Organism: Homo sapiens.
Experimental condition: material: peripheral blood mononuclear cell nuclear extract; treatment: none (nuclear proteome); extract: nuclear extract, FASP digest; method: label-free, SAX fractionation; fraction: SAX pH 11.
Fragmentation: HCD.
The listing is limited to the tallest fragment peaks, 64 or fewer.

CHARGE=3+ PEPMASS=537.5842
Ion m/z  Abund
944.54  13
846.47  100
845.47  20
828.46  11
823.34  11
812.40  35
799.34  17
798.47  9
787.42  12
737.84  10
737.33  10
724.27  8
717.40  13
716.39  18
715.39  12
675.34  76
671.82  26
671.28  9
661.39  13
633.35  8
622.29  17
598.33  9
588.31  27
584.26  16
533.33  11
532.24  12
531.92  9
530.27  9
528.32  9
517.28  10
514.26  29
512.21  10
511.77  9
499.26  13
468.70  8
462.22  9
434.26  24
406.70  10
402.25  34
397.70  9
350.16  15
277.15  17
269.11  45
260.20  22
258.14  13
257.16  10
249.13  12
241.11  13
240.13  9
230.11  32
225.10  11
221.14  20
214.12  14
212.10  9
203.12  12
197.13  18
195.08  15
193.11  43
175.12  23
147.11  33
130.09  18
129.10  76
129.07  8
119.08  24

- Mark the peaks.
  [(175.12, "y1"), (402.25, "y3"), (517.28, "y4"), (588.31, "y5"), (675.34, "y6"), (812.40, "y7"), (406.70, "y7^2"), (622.29, "y11^2"), (671.82, "y12^2"), (737.33, "y13^2"), (269.11, "b2"), (671.28, "b6"), (799.34, "b7"), (468.70, "b8^2"), (512.21, "b9^2"), (499.26, "y4-H2O"), (397.70, "y7-H2O^2"), (462.22, "y8-NH3^2"), (350.16, "b3-H2O"), (241.11, "a2"), (531.92, "prec-NH3^3")]

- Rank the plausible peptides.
  HMVSSEQHSADLNR - confident, 99%

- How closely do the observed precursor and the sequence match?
  From the calculated m/z, 537.5828, an error of +2.5 ppm follows.

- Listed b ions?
  b2, b6, b7, b8 and b9.

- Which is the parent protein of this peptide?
  Tyrosine-protein phosphatase non-receptor type 12 (PTPN12, Q05209), residues 394 to 407.

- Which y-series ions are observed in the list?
  y1, y3, y4, y5, y6, y7, y11, y12 and y13.